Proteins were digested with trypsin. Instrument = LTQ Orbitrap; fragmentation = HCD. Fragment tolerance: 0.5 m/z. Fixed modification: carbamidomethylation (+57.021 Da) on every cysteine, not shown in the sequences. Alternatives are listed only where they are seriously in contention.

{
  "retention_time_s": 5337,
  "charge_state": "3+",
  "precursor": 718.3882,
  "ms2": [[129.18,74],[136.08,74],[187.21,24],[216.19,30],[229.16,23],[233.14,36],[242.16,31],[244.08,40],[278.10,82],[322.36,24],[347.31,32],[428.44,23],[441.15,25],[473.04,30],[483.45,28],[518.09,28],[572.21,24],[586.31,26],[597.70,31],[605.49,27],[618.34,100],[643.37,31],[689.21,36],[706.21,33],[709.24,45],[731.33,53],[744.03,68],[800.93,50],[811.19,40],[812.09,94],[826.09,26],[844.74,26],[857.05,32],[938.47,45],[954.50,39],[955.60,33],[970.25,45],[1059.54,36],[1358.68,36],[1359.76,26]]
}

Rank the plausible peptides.
1. YNYIIKPSDSGALIAEATVK (confidence 99%)

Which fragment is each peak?
618.34 [y6], 278.10 [b2], 129.18 [y1-18], 136.08 [imm. Y], 744.03 [y15(2+)], 731.33 [y7], 800.93 [y16(2+)], 938.47 [y18(2+)], 954.50 [b18(2+)], 1358.68 [y14], 1059.54 [y11], 857.05 [y17(2+)], 347.31 [y3], 1359.76 [y14 iso1], 441.15 [b3], 229.16 [y2-17]

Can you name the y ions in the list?
y3, y6, y7, y11, y14, y15, y16, y17 and y18.

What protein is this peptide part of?
Vitellogenin 2 (vtg2, Q1MTC4), residues 220 to 239.

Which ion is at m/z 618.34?
The peak at m/z 618.34 is y6: the last 6 residues (AEATVK), charge 1+.